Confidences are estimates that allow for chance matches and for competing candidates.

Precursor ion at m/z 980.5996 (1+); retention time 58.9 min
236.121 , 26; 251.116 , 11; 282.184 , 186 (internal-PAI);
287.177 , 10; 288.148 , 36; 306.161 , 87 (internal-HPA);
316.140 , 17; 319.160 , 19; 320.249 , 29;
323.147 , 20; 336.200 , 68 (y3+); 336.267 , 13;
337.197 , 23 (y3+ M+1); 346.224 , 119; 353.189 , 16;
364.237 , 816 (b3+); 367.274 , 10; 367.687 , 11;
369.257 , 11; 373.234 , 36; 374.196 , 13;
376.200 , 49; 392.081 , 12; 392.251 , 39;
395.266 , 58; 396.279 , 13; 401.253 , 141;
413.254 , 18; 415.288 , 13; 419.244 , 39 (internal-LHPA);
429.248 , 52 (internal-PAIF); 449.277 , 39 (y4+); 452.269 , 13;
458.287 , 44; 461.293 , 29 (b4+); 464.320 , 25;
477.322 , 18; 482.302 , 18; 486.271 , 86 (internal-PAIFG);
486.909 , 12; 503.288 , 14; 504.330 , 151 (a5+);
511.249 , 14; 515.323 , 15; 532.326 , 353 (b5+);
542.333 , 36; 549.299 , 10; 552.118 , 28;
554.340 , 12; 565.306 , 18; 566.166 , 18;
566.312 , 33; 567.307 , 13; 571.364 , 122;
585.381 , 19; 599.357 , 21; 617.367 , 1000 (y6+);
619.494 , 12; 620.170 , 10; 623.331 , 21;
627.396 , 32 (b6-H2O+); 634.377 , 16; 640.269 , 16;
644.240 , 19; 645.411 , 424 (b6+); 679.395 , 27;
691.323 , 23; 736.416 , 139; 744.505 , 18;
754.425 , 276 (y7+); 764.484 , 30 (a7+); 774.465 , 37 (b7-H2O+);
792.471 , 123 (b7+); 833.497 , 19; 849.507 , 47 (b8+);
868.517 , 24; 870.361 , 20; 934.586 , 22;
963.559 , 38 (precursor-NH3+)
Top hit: LLHPAIFGL [firm, 99%]
Modifications: none | Monoisotopic mass: 979.5855 Da | Mass error: +7.0 ppm | Share of listed intensity explained: 71% | Backbone bonds with an ion: 7 of 8 | Stretches of unproven order: none

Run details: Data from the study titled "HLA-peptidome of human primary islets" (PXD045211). Origin (species): Homo sapiens. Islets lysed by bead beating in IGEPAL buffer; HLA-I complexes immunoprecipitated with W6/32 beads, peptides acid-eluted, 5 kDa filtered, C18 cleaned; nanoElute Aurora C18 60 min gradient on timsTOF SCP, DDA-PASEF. Recorded for this sample: material: pancreatic islets; clinical group: non-diabetic donor; treatment: none (untreated); extract: HLA class I-bound peptides (W6/32 immunoprecipitation). There was no protease digestion in this experiment. Measured on timsTOF SCP.